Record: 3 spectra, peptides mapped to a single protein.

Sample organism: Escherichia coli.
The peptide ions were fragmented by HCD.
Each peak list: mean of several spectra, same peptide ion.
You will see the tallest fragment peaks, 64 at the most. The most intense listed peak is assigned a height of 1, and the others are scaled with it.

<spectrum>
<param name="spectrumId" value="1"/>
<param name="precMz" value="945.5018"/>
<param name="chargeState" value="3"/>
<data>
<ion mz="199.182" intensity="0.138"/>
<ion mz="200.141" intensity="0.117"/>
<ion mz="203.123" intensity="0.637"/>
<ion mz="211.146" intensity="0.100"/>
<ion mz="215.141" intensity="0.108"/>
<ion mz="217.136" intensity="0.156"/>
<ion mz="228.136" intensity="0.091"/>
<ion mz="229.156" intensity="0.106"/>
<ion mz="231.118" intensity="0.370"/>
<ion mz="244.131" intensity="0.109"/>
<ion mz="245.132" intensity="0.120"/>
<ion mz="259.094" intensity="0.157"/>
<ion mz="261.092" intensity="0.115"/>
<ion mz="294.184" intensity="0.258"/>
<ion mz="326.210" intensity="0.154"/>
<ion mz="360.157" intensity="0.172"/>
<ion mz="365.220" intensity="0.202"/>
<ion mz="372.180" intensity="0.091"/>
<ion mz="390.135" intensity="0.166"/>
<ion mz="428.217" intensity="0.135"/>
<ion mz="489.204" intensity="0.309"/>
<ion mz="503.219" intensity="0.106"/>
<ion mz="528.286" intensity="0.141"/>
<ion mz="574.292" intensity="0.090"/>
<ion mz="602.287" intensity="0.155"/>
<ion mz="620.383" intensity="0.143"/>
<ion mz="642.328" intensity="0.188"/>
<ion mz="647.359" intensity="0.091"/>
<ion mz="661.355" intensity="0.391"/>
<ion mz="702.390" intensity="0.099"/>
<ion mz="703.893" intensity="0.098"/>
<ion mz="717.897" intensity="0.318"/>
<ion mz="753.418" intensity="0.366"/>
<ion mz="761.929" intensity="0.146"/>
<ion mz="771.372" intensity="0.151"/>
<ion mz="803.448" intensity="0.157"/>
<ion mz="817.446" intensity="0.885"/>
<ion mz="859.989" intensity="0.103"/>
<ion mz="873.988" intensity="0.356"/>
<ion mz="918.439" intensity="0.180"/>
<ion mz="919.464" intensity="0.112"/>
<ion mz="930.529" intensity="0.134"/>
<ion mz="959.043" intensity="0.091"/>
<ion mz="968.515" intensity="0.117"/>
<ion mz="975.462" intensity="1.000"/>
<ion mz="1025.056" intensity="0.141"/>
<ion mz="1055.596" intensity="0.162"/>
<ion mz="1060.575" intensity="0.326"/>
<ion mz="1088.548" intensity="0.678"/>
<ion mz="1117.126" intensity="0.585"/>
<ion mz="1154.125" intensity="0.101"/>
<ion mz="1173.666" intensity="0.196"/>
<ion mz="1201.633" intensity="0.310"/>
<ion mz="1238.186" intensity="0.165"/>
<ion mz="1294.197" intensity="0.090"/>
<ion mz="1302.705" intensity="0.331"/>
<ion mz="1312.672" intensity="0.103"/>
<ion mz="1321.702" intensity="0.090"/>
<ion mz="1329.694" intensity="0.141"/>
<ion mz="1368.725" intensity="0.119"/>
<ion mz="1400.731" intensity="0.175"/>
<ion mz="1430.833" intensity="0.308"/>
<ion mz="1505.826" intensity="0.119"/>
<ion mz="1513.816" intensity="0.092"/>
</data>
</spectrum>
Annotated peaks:
m/z 294.184: y2 +FK
m/z 365.220: y3 +A
m/z 528.286: y4 +Y
m/z 642.328: y5 +N
m/z 771.372: y6 +E
m/z 918.439: y7 +F
m/z 975.462: y8 +G
m/z 1088.548: y9 +L
m/z 1201.633: y10 +L
m/z 1329.694: y11 +Q
m/z 1400.731: y12 +A
m/z 1513.816: y13 +L
m/z 968.515: y16²⁺ +RHE
m/z 1025.056: y17²⁺ +L
m/z 1060.575: y18²⁺ +A
m/z 1117.126: y19²⁺ +L
m/z 1173.666: y20²⁺ +I
m/z 1238.186: y21²⁺ +E
m/z 1302.705: y22²⁺ +E
m/z 231.118: b2 +VM
m/z 360.157: b3 +E
m/z 489.204: b4 +E
m/z 602.287: b5 +I
m/z 1055.596: b9
m/z 1321.702: b11 +HE
m/z 661.355: b11²⁺
m/z 717.897: b12²⁺ +L
m/z 1505.826: b13 +A
m/z 753.418: b13²⁺
m/z 817.446: b14²⁺ +Q
m/z 873.988: b15²⁺ +L
m/z 930.529: b16²⁺ +L
m/z 959.043: b17²⁺ +G
m/z 1154.125: b20²⁺ +FEN
m/z 1312.672: y11-NH3
m/z 1294.197: y22-NH3²⁺
m/z 203.123: a2
m/z 574.292: a5
m/z 259.094: internal EE
m/z 261.092: internal ME
m/z 372.180: internal EEI
m/z 390.135: internal MEE
m/z 503.219: internal MEEI
Peptide matches:
#1 VMEEILALRHELAQLLGFENYAFK, probability 99%

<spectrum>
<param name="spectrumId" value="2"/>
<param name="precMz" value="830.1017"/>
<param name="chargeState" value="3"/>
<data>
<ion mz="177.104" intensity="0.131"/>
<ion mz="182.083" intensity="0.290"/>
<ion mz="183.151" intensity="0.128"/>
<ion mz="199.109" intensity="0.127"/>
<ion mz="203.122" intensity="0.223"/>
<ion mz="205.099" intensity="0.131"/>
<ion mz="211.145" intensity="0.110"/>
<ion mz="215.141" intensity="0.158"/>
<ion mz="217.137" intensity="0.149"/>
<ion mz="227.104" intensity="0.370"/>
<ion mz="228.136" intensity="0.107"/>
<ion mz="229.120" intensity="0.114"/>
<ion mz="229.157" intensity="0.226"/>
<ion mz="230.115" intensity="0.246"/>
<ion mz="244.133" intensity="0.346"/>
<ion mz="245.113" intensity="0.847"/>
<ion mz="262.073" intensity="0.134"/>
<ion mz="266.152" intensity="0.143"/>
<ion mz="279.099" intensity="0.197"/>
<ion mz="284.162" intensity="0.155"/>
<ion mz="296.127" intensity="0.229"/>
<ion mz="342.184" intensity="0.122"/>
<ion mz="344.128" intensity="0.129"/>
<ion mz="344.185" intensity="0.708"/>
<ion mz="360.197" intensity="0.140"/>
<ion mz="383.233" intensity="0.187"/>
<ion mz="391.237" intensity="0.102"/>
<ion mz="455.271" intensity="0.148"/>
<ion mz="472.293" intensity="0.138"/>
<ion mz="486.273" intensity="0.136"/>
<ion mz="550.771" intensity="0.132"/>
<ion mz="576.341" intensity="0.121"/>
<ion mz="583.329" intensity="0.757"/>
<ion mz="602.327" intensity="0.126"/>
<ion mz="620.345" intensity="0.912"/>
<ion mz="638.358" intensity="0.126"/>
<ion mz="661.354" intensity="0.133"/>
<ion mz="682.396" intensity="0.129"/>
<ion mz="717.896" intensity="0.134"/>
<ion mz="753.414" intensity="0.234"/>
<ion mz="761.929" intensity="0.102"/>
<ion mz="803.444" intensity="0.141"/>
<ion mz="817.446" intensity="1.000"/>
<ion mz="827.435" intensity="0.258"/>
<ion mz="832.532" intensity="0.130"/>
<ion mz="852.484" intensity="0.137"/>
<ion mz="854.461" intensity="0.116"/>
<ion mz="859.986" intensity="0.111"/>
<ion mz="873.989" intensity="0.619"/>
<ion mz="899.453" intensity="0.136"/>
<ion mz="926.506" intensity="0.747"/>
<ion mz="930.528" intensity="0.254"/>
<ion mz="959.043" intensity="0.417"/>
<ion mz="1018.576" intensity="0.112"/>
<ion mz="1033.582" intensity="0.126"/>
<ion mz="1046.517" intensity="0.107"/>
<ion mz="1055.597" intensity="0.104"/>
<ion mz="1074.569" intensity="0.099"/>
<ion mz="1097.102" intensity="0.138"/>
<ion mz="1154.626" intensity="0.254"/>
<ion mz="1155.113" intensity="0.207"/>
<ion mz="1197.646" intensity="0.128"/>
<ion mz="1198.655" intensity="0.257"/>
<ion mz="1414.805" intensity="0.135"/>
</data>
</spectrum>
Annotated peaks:
m/z 182.083: y1 +Y
m/z 296.127: y2 +N
m/z 1055.597: b9
m/z 661.354: b11²⁺ +HE
m/z 717.896: b12²⁺ +L
m/z 753.414: b13²⁺ +A
m/z 817.446: b14²⁺ +Q
m/z 873.989: b15²⁺ +L
m/z 930.528: b16²⁺ +L
m/z 959.043: b17²⁺ +G
m/z 1097.102: b19²⁺ +FE
m/z 279.099: y2-NH3
m/z 203.122: a2
Peptide matches:
#1 VMEEILALRHELAQLLGFENY, probability 98%

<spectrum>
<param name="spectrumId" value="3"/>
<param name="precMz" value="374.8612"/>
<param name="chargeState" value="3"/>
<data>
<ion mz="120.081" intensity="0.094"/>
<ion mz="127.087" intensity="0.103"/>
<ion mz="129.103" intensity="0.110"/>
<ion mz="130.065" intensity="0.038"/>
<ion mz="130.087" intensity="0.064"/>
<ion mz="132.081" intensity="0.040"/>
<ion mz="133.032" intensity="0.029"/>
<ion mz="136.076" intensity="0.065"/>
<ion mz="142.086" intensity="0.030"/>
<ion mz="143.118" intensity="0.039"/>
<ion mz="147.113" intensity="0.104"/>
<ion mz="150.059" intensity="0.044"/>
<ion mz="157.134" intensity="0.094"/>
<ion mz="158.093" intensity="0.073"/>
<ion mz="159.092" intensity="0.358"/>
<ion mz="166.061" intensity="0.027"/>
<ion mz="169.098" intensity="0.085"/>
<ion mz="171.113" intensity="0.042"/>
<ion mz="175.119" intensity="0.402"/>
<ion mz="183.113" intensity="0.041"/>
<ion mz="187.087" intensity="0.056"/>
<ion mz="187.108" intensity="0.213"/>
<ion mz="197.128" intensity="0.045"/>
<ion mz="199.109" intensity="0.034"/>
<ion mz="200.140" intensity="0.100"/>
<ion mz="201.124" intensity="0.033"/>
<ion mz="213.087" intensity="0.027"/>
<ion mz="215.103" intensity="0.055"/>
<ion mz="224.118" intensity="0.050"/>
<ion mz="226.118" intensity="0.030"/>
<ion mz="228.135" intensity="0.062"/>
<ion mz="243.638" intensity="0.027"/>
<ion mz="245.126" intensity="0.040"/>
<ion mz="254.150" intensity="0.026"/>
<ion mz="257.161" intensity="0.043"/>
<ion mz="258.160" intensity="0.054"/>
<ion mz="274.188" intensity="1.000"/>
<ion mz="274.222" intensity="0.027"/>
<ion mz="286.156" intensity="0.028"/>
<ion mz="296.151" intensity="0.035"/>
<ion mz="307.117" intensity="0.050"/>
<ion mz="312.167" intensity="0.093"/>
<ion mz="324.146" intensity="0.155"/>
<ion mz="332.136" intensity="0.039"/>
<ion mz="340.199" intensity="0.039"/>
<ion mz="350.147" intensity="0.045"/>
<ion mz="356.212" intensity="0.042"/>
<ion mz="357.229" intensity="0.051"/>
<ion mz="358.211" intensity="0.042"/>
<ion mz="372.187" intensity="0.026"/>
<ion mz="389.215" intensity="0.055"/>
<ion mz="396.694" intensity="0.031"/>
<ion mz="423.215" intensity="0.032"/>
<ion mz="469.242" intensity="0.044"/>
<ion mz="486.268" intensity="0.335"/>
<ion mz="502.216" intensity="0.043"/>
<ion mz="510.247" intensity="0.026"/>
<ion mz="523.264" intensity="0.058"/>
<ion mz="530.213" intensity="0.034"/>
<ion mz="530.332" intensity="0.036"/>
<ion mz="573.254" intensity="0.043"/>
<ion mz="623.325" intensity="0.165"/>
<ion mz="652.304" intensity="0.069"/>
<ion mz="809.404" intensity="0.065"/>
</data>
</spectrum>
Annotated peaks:
m/z 175.119: y1 +R
m/z 274.188: y2 +V
m/z 389.215: y3 +D
m/z 486.268: y4 +P
m/z 243.638: y4²⁺
m/z 623.325: y5 +H
m/z 312.167: y5²⁺
m/z 809.404: y6 +W
m/z 215.103: b2 +VD
m/z 158.093: y1-NH3
m/z 257.161: y2-NH3
m/z 372.187: y3-NH3
m/z 469.242: y4-NH3
m/z 396.694: y6-NH3²⁺
m/z 187.108: a2
m/z 213.087: internal PD
m/z 258.160: internal VW-CO
m/z 286.156: internal VW
m/z 296.151: internal WH-CO
m/z 324.146: internal WH
m/z 350.147: internal HPD
m/z 423.215: internal VWH
m/z 159.092: imm. W
Peptide matches:
#1 VDVWHPDVR, probability 99%

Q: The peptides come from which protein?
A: Oligopeptidase A (prlC, P27298).

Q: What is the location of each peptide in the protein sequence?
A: VMEEILALRHELAQLLGFENY (258-278), VMEEILALRHELAQLLGFENYAFK (258-281), VDVWHPDVR (384-392).

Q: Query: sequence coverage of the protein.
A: The sequence coverage is 33 of 680 residues, equal to 5%.